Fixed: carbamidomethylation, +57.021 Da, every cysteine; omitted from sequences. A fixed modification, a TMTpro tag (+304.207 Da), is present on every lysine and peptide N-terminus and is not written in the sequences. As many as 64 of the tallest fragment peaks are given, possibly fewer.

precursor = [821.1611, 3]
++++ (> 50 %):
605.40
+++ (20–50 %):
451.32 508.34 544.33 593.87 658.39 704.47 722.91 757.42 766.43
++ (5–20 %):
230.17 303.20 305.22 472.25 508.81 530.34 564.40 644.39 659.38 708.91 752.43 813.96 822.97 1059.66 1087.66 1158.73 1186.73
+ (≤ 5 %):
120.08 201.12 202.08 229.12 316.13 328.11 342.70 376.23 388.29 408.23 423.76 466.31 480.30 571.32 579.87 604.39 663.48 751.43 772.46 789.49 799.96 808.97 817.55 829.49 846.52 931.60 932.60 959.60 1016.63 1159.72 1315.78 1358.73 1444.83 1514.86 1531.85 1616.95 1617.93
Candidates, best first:
1. RGSALGIGAVEESLIVPGK 0.99
PTMs: only the fixed ones
Molecular formula: C97[13C]14H191N25[15N]4O32
Calculated mass: 2460.4561 Da
Share of listed intensity explained: 81%
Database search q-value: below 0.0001
From protein: Rap1 GTPase-activating protein (Rap1gap, A2ALS7)
Protein positions: 211-229
Observed mass: 2460.461 Da
Order not shown by the fragments: R1-L5
Assignments:
ion	m/z
internal SL	201.12
internal VE	229.12
y3^2	303.20
intact tag	305.22
b6^2	423.76
y1	451.32
b7^2	480.30
y2	508.34
b8^2	508.81
b9^2	544.33
b10^2	593.87
y3	605.40
b11^2	658.39
b4-NH3	659.38
y4	704.47
b12^2	722.91
b13-H2O^2	757.42
b13^2	766.43
b5-NH3	772.46
b5	789.49
b14-H2O^2	813.96
y5	817.55
b14^2	822.97
b6-NH3	829.49
b6	846.52
a7	931.60
b7	959.60
b8	1016.63
a9	1059.66
b9	1087.66
a10	1158.73
b10	1186.73
b11	1315.78
b13	1531.85

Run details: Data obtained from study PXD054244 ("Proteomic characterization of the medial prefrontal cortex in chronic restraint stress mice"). Source species: Mus musculus. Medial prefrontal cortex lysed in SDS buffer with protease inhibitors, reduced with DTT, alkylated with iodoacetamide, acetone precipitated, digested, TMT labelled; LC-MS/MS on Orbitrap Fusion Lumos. Experimental condition: material: medial prefrontal cortex. The sample was digested using trypsin. The instrument in this experiment was Orbitrap Fusion Lumos.